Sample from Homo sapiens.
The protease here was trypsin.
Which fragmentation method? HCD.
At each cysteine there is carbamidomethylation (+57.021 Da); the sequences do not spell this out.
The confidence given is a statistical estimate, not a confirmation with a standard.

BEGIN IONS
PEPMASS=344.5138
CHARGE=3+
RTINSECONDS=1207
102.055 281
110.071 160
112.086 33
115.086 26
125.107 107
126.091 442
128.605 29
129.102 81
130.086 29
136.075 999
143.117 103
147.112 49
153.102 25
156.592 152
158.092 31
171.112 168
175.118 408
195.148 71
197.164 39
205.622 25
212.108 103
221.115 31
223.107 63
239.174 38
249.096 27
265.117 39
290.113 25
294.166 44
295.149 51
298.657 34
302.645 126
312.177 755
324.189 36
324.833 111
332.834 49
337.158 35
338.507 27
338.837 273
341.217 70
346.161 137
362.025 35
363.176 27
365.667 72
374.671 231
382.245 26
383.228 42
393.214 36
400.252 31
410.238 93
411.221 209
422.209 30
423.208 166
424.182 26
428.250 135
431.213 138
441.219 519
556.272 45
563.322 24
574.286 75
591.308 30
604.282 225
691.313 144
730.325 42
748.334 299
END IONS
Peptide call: (ac)-KLGSYEHR (firm, 99%)
PTMs: acetylation on the N-terminus
Theoretical neutral mass: 1030.5196 Da
Error: -0.0 ppm
Intensity explained: 81%
Species: Homo sapiens
Order taken from the database: none
Peaks accounted for:
102.055  imm(E)
110.071  imm(H)
112.086  imm(R-NH3)
136.075  imm(Y)
143.117  a1
156.592  y2(2+)
158.092  y1-NH3
171.112  b1
175.118  y1
205.622  b4-H2O(2+)
212.108  y3-H2O(2+)
221.115  y3(2+)
294.166  y2-H2O
295.149  y2-NH3
302.645  y4(2+)
312.177  y2
324.189  b3-NH3
337.158  y5-H2O(2+)
338.507  precursor-H2O(3+)
338.837  precursor-NH3(3+)
341.217  b3
346.161  y5(2+)
365.667  y6-H2O(2+)
374.671  y6(2+)
400.252  a4
410.238  b4-H2O
411.221  b4-NH3
422.209  y7-H2O(2+)
423.208  y3-H2O
428.250  b4
431.213  y7(2+)
441.219  y3
574.286  b5-NH3
591.308  b5
604.282  y4
691.313  y5
730.325  y6-H2O
748.334  y6